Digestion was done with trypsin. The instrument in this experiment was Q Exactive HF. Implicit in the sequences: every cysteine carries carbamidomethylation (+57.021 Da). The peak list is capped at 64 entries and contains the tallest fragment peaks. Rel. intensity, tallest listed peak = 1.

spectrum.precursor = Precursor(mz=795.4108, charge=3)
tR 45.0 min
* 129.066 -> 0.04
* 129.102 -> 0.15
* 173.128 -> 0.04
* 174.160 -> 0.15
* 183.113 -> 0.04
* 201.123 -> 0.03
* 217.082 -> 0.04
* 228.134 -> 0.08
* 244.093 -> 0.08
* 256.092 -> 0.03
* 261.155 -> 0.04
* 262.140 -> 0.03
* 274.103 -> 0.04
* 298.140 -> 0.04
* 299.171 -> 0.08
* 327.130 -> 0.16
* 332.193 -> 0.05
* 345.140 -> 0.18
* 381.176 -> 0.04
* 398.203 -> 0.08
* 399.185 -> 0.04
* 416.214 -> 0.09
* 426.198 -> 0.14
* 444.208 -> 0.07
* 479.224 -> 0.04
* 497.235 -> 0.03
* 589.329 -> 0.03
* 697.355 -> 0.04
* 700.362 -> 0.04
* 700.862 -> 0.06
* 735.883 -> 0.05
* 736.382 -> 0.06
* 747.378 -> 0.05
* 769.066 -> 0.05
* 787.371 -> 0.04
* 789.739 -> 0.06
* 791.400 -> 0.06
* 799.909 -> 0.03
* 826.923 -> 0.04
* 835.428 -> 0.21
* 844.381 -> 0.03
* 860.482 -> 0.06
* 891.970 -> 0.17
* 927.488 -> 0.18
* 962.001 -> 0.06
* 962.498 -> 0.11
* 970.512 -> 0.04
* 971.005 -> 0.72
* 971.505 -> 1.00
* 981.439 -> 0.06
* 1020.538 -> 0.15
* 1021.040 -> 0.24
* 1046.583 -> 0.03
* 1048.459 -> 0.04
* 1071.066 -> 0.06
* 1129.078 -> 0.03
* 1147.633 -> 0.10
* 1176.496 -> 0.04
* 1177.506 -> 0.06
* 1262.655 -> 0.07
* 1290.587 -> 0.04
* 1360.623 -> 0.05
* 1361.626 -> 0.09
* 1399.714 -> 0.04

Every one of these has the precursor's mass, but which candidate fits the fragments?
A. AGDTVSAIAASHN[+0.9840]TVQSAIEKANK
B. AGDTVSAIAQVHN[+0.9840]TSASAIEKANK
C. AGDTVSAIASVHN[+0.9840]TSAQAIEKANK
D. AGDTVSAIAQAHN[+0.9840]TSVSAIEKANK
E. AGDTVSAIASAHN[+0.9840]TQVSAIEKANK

Answer: D, AGDTVSAIAQAHN[+0.9840]TSVSAIEKANK.

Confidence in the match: probable
Fragment ions:
129.07  b2
129.10  y1-18
173.13  TV-28 internal
183.11  TV-18 internal
201.12  TV internal
217.08  DT internal
244.09  b3
256.09  GDT-18 internal
261.16  y2
274.10  GDT internal
327.13  b4-18
332.19  y3
345.14  b4
416.21  a5
426.20  b5-18
444.21  b5
589.33  y5
697.36  b8-18
700.36  y13^2
700.86  y13^2+i
735.88  y14^2
736.38  y14^2+i
791.40  y15-17^2
799.91  y15^2
835.43  y16^2
860.48  y8
891.97  y17^2
927.49  y18^2
962.00  y19-18^2
962.50  y19-17^2
971.01  y19^2
971.51  y19^2+i
1020.54  y20^2
1021.04  y20^2+i
1046.58  y10
1071.07  y21^2
1147.63  y11
1262.66  y12
1399.71  y13